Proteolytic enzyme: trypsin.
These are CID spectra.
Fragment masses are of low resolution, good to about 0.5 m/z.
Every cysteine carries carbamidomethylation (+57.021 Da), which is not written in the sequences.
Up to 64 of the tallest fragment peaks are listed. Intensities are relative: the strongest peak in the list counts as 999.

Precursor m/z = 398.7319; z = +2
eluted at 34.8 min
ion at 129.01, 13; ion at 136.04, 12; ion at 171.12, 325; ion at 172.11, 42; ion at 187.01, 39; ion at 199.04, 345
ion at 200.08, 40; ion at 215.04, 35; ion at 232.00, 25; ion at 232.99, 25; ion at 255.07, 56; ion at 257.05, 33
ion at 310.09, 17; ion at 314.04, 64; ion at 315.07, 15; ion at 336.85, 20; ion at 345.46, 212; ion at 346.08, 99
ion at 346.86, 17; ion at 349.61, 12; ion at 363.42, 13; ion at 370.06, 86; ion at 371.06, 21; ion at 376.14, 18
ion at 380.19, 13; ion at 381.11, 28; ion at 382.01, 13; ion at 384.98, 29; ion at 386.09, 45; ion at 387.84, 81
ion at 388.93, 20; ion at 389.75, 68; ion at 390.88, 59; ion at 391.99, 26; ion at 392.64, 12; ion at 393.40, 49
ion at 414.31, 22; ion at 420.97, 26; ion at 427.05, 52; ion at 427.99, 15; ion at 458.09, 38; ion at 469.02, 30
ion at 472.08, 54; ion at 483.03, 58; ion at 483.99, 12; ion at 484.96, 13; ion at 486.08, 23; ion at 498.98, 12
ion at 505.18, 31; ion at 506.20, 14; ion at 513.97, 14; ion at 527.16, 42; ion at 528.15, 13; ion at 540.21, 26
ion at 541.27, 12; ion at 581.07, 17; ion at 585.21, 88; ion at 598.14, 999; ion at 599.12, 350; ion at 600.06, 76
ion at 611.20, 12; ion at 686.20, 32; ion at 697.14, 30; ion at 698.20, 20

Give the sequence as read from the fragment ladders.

The 2+ precursor ion, m/z 398.7319, has neutral mass 795.449 Da.

The y series is read from the C-terminus and starts from water plus a proton (19.018):
y2 257.05: +238.03 = perhaps H + T (order unknown)
y3 370.06: +113.01 = L/I
y5 598.14: +228.08 = perhaps D + L/I, or E + V, or M + P, or N + N (order unknown)
From the last y ion to the intact peptide (MH+): 198.32 = perhaps P + T, or V + V (order unknown)

b ladder from the N-terminus, baseline proton = 1.007:
b2 199.04: +198.03 = perhaps P + T, or V + V (order unknown)
b3 314.04: +115.00 = D
b4 427.05: +113.01 = L/I
b5 540.21: +113.16 = L/I
What is left from the last b ion to MH+ less water: 238.24 = perhaps H + T (order unknown)

So far the sequence reads [gap 198.03]DLL[gap 238.03], with masses in place of the unread parts. Leu and Ile weigh the same, so both are written L.

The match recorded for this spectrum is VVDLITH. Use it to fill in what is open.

VV weighs 198.137, for the gap of 198.03.
TH weighs 238.107, for the gap of 238.03.
Its calculated mass is 795.449 Da, and the precursor gives 795.449.

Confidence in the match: strong
Explained peaks: 171.12 a2, 199.04 b2, 257.05 y2, 314.04 b3, 370.06 y3, 371.06 y3 isotope, 427.05 b4, 427.99 b4 isotope, 540.21 b5, 541.27 b5 isotope, 598.14 y5, 599.12 y5 isotope